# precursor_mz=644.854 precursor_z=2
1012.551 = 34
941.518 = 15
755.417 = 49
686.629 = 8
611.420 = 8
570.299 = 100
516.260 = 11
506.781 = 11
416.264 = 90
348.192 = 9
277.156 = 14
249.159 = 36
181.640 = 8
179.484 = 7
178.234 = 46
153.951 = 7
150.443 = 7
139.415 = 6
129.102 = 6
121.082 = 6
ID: YLASVGKPPNSR
How sure: probable
Other possibilities: none
Bonds covered: 4 of 11 | From protein: Uncharacterized protein LOC113492256 (LOC113492256, A0A7E5VB19) | Residues: 449-460 | Order taken from the database: Y1-L2, S4-V5, G6-K7, P8-R12
Annotation:
a2 249.159
b2 277.156
b3 348.192
y10^2+ 506.781
y5 570.299
y7 755.417
y9 941.518
y10 1012.551

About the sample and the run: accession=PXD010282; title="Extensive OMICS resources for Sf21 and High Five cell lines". Species listed for the study: Spodoptera frugiperda and Trichoplusia ni. Digestion: trypsin. Peaks come from MaxQuant's processed lists, in which most multiply charged fragments are given as 1+.